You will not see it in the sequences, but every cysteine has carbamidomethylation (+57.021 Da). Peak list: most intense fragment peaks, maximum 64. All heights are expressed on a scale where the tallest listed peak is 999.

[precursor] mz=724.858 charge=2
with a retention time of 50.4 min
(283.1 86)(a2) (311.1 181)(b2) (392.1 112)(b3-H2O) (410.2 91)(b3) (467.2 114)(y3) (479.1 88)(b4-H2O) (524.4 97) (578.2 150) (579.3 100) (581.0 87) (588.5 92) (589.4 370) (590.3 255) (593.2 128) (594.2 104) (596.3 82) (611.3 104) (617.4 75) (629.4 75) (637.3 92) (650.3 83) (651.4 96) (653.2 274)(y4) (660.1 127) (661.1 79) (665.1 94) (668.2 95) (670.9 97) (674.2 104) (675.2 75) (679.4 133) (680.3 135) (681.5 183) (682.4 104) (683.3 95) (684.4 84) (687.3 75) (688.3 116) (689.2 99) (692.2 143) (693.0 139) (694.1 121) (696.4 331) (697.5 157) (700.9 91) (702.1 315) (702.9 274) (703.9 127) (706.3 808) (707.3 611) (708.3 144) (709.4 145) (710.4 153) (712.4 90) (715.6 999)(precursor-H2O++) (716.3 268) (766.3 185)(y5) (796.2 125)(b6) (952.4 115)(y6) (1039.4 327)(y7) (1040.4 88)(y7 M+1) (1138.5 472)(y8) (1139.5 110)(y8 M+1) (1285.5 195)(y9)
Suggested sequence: (+26.02)-HFVSWLWYER
Conf.: 75%
Observed mass: 1447.701 Da

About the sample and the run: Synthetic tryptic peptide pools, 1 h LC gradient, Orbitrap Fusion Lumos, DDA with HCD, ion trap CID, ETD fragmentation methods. Sample details: run type: standard; material: synthetic tryptic peptide pool. Peptides were fragmented with CID. Fragment tolerance: 0.5 m/z. These are synthetic peptides, not a digest.